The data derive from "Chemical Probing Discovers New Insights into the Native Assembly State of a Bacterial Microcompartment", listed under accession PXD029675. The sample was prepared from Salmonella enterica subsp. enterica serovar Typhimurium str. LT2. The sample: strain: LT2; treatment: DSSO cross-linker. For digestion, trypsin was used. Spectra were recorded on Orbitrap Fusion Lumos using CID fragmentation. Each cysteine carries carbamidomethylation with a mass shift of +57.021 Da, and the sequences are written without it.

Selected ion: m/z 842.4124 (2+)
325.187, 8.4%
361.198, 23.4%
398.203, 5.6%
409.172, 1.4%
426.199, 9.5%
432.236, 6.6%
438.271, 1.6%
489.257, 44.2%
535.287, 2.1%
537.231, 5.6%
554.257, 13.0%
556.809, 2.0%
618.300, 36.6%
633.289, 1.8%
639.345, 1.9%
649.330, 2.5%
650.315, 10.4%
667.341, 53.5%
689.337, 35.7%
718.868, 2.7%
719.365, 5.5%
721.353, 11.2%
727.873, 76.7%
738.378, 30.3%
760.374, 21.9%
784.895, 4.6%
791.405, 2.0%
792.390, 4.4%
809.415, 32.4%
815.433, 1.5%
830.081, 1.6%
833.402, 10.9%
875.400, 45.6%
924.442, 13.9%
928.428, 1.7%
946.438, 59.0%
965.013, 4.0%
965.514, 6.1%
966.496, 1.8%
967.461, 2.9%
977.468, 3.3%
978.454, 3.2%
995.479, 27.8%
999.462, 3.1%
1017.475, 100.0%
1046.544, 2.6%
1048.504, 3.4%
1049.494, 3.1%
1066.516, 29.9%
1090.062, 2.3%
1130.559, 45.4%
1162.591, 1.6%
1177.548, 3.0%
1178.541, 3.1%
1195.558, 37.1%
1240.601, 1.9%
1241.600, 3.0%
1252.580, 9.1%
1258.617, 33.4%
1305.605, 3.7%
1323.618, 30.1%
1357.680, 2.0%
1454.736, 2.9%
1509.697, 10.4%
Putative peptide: DNPVQIAADAAEGAWR (confidence 0.99)
Modified residues: none | Formula: C72H110N22O25 | Error: +5.3 ppm | Intensity explained: 97% | Cleavages seen: 15 of 15
Peak annotations: 325.187 [internal-PVQ], 361.198 [y2], 398.203 [a4], 409.172 [b4-NH3], 426.199 [b4], 432.236 [y3], 438.271 [internal-PVQI], 489.257 [y4], 537.231 [b5-NH3], 554.257 [b5], 618.300 [y5], 639.345 [a6], 649.330 [b6-H2O], 650.315 [b6-NH3], 667.341 [b6], 689.337 [y6], 718.868 [y14-H2O 2+], 719.365 [y14-NH3 2+], 721.353 [b7-NH3], 727.873 [y14 2+], 738.378 [b7], 760.374 [y7], 784.895 [y15 2+], 791.405 [b8-H2O], 792.390 [b8-NH3], 809.415 [b8], 833.402 [p-H2O 2+], 875.400 [y8], 924.442 [b9], 928.428 [y9-H2O], 946.438 [y9], 977.468 [b10-H2O], 978.454 [b10-NH3], 995.479 [b10], 999.462 [y10-H2O], 1017.475 [y10], 1048.504 [b11-H2O], 1049.494 [b11-NH3], 1066.516 [b11], 1130.559 [y11], 1177.548 [b12-H2O], 1178.541 [b12-NH3], 1195.558 [b12], 1240.601 [y12-H2O], 1241.600 [y12-NH3], 1252.580 [b13], 1258.617 [y12], 1305.605 [b14-H2O], 1323.618 [b14], 1357.680 [y13], 1454.736 [y14], 1509.697 [b15]